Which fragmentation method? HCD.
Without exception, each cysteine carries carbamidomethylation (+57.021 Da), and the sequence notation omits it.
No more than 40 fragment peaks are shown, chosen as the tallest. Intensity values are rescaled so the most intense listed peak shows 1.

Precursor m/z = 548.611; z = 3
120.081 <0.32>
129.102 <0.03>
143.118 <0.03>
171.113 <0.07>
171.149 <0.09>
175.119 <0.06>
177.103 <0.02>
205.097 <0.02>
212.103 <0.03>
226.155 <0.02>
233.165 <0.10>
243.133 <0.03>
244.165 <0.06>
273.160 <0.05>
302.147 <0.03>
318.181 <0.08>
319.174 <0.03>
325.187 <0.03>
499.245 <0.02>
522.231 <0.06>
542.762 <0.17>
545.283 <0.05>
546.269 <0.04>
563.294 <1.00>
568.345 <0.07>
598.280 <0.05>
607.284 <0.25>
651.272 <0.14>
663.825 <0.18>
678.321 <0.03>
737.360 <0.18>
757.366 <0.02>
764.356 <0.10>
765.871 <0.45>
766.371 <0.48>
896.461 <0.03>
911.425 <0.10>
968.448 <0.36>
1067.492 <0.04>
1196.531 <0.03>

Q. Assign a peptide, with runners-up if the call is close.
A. IGFIESYRDPFGSR
ID confidence: 99%

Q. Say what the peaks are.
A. {"175.119": "y1+", "319.174": "y3+", "563.294": "y5+", "678.321": "y6+", "499.245": "y8++", "542.762": "y9++", "607.284": "y10++", "663.825": "y11++", "737.360": "y12++", "765.871": "y13++", "171.113": "b2+", "318.181": "b3+", "302.147": "y3-NH3+", "545.283": "y5-H2O+", "546.269": "y5-NH3+", "1067.492": "y9-NH3+", "1196.531": "y10-NH3+", "598.280": "y10-H2O++", "143.118": "a2+", "177.103": "int GF-CO", "205.097": "int GF", "243.133": "int IE", "522.231": "int SYRD", "120.081": "imm(F)", "766.371": "y13++ isotope"}

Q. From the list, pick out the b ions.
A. b2 and b3.

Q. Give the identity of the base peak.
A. The peak at m/z 563.294 is the ion y5+, which here means the last 5 residues (PFGSR), charge 1+.

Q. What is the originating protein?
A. Dipeptidyl peptidase 3 (DPP3, Q9NY33), residues 312 to 325.